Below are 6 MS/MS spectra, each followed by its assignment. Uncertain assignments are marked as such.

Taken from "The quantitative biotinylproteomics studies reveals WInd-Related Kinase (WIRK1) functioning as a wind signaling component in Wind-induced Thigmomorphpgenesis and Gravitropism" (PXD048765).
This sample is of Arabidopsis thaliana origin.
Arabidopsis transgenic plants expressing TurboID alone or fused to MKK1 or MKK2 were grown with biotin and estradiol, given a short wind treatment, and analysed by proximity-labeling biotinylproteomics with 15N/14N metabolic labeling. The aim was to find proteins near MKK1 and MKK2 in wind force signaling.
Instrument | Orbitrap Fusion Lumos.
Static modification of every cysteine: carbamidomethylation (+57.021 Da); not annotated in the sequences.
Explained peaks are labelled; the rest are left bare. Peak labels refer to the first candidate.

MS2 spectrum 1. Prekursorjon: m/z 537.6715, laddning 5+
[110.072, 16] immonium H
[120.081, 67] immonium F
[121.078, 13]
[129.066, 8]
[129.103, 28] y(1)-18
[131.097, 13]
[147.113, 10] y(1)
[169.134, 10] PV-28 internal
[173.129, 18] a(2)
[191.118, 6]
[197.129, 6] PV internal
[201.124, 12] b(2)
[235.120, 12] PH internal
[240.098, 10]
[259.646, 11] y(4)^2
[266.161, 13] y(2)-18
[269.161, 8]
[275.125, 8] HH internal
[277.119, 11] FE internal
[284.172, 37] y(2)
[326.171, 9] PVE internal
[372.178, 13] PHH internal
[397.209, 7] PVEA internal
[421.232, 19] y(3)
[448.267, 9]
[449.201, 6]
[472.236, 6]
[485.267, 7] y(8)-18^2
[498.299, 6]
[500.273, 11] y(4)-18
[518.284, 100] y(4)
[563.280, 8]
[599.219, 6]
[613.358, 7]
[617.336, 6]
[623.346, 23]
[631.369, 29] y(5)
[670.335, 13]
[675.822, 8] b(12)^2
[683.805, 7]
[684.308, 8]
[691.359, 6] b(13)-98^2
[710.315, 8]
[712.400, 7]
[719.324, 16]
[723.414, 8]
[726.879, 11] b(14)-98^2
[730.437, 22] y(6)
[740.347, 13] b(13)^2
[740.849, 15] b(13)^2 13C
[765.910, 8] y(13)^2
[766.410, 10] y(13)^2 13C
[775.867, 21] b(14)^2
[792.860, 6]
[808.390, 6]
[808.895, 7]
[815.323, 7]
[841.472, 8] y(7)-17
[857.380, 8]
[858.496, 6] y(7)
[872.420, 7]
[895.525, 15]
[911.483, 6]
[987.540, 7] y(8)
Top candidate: LSSKLSGYHT[Phospho]PVEAFEQVLPHHK (low, 55%) or LSSKLS[Phospho]GYHTPVEAFEQVLPHHK (very low, 25%) or LSS[Phospho]KLSGYHTPVEAFEQVLPHHK (very low, 15%)
The site of the modification is ambiguous.
Organism: Arabidopsis thaliana
Neutral mass: 2683.321 Da

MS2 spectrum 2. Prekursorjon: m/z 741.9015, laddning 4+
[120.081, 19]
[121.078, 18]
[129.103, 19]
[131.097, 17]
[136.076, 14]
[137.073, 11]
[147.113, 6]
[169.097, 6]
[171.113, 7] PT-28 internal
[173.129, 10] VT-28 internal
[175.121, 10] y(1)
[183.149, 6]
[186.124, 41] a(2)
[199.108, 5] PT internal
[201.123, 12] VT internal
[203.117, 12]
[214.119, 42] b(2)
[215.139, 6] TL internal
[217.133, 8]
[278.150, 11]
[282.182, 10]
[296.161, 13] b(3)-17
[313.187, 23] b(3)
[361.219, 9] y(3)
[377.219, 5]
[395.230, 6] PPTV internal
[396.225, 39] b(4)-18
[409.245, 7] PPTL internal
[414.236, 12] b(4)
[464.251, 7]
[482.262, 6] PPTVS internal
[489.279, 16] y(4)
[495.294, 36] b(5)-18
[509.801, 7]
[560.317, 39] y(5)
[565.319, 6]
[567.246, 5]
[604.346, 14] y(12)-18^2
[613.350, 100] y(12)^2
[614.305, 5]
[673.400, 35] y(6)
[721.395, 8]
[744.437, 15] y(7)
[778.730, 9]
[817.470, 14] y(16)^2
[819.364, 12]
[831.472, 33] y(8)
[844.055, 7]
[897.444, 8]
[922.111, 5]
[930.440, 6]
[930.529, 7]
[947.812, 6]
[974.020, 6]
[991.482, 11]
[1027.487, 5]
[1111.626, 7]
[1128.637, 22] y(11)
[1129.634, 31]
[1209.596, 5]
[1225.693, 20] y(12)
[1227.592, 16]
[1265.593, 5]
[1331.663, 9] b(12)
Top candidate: NVVTVPTVKS[Phospho]PEPPTLPPTVSAIAQSVR (moderate, 80%) or NVVTVPT[Phospho]VKSPEPPTLPPTVSAIAQSVR (very low, 15%)
The site of the modification is ambiguous.
Organism: Arabidopsis thaliana
Neutral mass: 2963.577 Da

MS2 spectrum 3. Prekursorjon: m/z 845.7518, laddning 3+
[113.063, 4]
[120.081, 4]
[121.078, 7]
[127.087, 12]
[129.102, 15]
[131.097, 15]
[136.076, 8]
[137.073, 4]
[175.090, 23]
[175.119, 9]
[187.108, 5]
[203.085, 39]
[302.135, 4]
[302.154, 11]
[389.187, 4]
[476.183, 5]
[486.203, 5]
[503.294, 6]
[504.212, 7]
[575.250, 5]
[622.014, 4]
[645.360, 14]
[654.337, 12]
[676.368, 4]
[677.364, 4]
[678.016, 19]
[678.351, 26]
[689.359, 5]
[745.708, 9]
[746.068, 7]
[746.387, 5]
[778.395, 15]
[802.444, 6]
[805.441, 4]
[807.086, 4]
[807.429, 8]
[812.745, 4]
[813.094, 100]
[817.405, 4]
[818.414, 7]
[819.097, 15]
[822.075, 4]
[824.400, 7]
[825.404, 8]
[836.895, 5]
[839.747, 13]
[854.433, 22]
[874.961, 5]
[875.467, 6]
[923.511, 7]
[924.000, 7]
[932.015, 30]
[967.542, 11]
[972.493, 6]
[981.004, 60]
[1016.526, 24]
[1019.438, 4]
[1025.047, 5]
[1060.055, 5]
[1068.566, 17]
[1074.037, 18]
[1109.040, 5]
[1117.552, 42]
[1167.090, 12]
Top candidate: none found
Neutral mass: 2534.234 Da

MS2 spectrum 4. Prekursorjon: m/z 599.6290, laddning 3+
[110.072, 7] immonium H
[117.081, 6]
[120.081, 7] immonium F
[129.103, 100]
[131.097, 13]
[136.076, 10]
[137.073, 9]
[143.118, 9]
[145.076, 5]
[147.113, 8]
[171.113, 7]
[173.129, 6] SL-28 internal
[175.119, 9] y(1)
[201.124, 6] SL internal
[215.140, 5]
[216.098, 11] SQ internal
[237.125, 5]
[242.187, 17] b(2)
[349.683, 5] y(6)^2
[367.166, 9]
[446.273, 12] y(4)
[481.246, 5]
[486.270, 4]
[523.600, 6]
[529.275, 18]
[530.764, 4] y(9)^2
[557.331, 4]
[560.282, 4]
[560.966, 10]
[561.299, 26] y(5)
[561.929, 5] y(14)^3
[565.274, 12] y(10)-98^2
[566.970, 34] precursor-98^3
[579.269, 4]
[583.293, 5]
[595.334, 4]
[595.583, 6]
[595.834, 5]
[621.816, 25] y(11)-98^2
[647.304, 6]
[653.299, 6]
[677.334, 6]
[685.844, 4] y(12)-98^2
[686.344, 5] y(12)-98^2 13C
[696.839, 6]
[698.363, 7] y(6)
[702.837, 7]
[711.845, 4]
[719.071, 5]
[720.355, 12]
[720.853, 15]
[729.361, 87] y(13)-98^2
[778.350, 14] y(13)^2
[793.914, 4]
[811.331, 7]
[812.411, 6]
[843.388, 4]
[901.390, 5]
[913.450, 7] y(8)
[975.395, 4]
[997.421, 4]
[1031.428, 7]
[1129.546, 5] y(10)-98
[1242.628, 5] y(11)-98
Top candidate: LKSQLS[Phospho]FTNHDSLAR (very high, 98%)
Share of listed intensity explained: 46%
Organism: Arabidopsis thaliana
Neutral mass: 1795.865 Da

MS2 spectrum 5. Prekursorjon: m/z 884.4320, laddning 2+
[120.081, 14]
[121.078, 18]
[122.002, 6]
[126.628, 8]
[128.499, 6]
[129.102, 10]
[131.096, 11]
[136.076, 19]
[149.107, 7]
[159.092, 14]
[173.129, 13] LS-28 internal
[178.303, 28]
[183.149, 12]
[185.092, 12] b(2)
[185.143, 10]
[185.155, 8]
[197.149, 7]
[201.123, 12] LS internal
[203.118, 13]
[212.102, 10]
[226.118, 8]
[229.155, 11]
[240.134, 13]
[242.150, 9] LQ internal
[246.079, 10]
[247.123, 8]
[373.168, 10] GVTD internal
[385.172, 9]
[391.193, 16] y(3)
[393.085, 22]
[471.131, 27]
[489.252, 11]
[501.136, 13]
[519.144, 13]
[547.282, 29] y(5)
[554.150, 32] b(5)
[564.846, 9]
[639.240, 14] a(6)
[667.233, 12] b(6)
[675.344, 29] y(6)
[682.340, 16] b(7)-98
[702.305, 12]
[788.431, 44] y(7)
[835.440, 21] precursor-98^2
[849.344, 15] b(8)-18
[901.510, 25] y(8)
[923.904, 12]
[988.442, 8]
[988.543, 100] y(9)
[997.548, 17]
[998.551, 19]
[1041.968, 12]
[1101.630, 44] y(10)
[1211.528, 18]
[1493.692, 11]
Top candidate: SPSS[Phospho]DLLSILQGVTDR (low, 45%) or SPS[Phospho]SDLLSILQGVTDR (very low, 35%) or S[Phospho]PSSDLLSILQGVTDR (very low, 15%)
The site of the modification is ambiguous.
Organism: Arabidopsis thaliana
Neutral mass: 1766.849 Da

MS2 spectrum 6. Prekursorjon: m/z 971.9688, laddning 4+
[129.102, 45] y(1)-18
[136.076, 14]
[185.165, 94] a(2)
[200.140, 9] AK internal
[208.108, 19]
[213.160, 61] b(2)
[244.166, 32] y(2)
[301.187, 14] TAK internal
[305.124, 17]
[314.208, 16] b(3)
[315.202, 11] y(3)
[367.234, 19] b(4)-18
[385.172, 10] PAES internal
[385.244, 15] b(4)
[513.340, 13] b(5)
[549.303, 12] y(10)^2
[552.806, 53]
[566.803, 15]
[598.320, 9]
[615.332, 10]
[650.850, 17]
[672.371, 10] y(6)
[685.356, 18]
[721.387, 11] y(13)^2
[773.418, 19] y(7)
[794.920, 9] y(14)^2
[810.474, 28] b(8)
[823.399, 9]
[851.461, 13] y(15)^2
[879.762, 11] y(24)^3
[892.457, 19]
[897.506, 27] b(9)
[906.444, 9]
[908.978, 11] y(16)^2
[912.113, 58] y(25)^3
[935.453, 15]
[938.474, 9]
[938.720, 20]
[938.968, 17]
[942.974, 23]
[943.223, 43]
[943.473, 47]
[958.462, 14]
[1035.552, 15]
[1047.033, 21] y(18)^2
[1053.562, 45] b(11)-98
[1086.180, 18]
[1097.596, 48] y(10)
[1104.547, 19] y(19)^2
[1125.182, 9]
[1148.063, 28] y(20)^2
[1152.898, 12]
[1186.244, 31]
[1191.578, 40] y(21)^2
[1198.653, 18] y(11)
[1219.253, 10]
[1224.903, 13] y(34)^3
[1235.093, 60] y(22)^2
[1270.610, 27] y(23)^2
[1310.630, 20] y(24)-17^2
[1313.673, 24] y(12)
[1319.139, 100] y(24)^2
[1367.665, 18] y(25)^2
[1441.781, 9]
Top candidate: IVTAKPAESSS[Phospho]PPASSSDFEDLFKDTPNLTTQQAPK (moderate, 70%) or IVTAKPAESS[Phospho]SPPASSSDFEDLFKDTPNLTTQQAPK (very low, 25%)
The site of the modification is ambiguous.
Organism: Arabidopsis thaliana
Neutral mass: 3883.846 Da